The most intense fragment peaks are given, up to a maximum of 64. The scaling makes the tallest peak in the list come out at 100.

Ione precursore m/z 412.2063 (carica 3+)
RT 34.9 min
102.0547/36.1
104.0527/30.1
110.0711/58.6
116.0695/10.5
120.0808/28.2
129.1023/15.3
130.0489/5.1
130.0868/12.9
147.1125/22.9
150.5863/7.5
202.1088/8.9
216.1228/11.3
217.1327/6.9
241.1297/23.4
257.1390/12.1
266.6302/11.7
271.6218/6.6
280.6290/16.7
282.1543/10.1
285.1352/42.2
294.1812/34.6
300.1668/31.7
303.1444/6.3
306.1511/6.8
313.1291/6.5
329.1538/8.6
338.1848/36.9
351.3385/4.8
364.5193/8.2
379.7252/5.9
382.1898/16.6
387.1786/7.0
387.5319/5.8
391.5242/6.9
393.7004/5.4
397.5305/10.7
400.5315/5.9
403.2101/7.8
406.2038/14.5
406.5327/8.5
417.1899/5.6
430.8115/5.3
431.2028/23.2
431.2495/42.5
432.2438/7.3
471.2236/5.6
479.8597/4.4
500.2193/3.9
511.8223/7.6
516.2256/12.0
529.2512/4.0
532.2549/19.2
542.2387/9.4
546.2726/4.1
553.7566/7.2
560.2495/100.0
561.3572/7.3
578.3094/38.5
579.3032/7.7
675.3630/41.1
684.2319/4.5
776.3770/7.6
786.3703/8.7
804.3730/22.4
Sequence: [Acetyl]-TRMEPFHFK - 99%
PTMs: acetylation on the N-terminus
Elemental formula: C57H83N15O14S
Calculated mass: 1233.5965 Da
Error: +0.5 ppm
Matched intensity: 77%
Backbone bonds with an ion: 8 of 8
Protein match: Plasma protease C1 inhibitor (SERPING1, P05155)
Measured neutral mass: 1233.597 Da
Order taken from the database: none
Fragment matches:
  147.1125 y1
  294.1812 y2
  216.1228 y3++
  578.3094 y4
  675.3630 y5
  338.1848 y5++
  546.2726 y8++
  364.5193 y8+++
  300.1668 b2
  150.5863 b2++
  431.2028 b3
  560.2495 b4
  280.6290 b4++
  329.1538 b5++
  804.3730 b6
  471.2236 b7++
  129.1023 y1-H2O
  130.0868 y1-NH3
  393.7004 y6-H2O++
  282.1543 b2-H2O
  542.2387 b4-H2O
  271.6218 b4-H2O++
  786.3703 b6-H2O
  116.0695 a1
  403.2101 a3
  532.2549 a4
  776.3770 a6
  406.2038 precursor-H2O+++
  406.5327 precursor-NH3+++
  257.1390 internal FH-CO
  285.1352 internal FH
  382.1898 internal PFH
  417.1899 internal RME
  102.0547 imm. E
  104.0527 imm. M
  110.0711 imm. H
  120.0808 imm. F

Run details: The sample was sourced from Homo sapiens. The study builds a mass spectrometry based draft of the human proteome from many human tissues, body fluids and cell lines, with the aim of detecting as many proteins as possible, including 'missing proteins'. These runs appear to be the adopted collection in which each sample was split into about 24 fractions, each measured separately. The protein sample was treated with trypsin for digestion. How were the ions fragmented? By HCD.